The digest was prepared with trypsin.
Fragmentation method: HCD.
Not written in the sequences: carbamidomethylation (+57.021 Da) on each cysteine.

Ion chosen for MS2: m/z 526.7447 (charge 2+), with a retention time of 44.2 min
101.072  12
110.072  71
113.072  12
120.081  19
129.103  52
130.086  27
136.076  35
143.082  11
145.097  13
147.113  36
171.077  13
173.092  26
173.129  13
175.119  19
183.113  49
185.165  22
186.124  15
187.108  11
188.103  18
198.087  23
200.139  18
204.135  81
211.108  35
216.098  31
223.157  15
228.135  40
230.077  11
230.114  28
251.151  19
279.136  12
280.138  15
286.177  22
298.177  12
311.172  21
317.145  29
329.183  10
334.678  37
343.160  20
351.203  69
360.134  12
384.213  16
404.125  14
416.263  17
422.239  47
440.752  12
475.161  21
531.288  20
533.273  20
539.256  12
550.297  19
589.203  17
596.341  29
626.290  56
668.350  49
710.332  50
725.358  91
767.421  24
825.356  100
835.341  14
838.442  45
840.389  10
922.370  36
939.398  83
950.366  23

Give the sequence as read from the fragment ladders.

With m/z 526.7447 and charge 2+, the precursor has a neutral mass of 1051.475 Da.

The y ions, taken from the C-terminus, build up from water plus a proton (19.018):
y1 147.113: +128.095 = K
y2 204.135: +57.022 = G
y3 351.203: +147.068 = F
y4 422.239: +71.036 = A
y5 550.297: +128.058 = Q
y6 710.332: +160.035 = C(+57.02)
y7 825.356: +115.024 = D
y8 939.398: +114.042 = N
Delta (MH+ - last y): 113.08 = L/I

With a proton (1.007) as the starting point, the b ladder from the N-terminus reads:
b2 228.135: +227.128 = possibly A + R, or L/I + N, or Q + V
b3 343.160: +115.025 = D

Calculated mass 1051.476 Da; matched peptide LNDCQAFGK. Caveat: nothing in these steps tells L from I.

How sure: 0.99
Fragment ions: 101.072 (immonium Q) | 120.081 (immonium F) | 129.103 (y1-H2O) | 130.086 (y1-NH3) | 147.113 (y1) | 186.124 (y2-H2O) | 187.108 (y2-NH3) | 200.139 (a2) | 204.135 (y2) | 211.108 (b2-NH3) | 228.135 (b2) | 343.160 (b3) | 351.203 (y3) | 360.134 (int CQA) | 404.125 (int DCQ) | 422.239 (y4) | 475.161 (int DCQA) | 533.273 (y5-NH3) | 550.297 (y5) | 710.332 (y6) | 825.356 (y7) | 922.370 (y8-NH3) | 939.398 (y8)
Probable co-eluting peptide: NTIVSSYNR/2 at m/z 527.27, with 175.119 (y1) | 216.098 (b2) | 329.183 (b3) | 539.256 (y4) | 626.290 (y5) | 725.358 (y6) | 838.442 (y7)